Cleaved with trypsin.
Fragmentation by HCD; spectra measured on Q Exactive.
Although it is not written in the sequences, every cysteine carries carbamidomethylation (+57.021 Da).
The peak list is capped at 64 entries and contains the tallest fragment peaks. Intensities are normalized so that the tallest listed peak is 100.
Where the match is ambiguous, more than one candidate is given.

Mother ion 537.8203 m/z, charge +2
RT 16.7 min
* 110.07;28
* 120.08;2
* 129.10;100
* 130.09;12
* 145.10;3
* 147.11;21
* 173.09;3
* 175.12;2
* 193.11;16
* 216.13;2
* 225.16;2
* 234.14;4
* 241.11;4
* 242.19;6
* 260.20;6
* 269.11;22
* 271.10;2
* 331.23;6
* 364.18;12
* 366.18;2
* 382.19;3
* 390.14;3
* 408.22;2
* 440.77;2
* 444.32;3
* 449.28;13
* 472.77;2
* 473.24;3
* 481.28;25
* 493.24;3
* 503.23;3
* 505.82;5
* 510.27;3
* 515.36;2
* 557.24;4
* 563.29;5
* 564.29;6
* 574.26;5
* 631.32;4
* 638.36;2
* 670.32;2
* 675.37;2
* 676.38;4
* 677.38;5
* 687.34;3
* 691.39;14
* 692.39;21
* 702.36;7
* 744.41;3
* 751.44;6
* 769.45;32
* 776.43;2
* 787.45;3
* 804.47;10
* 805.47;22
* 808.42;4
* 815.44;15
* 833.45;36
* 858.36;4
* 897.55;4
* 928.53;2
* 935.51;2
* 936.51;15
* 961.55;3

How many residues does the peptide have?
A total of 10 residues.

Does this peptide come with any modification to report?
Yes, it carries oxidation on M5.

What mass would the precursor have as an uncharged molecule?
1073.626 Da, the result of (m/z minus 1.00728) times 2.

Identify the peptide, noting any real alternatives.
1. IKGNM(ox)ALAIK | 0.99

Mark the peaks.
y1-H2O+ 129.10, y1-NH3+ 130.09, y1+ 147.11, b2-NH3+ 225.16, b2+ 242.19, y2+ 260.20, y3+ 331.23, GNM(ox)A internal 390.14, b8++ 408.22, y4+ 444.32, y9-CH4SO++ 449.28, y9-NH3++ 472.77, y9++ 481.28, precursor-CH4SO++ 505.82, y5+ 515.36, b6+ 631.32, b7+ 744.41, b8-CH4SO+ 751.44, y8-CH4SO+ 769.45, y7+ 776.43, a8+ 787.45, b8+ 815.44, y8+ 833.45, y9-CH4SO+ 897.55, b9+ 928.53, y9+ 961.55
Probable second peptide in the scan: HMLPSGFRK, 2+, precursor 536.79. Ions: b2+ 269.11, b3+ 382.19, y6+ 691.39, y7+ 804.47, y8+ 935.51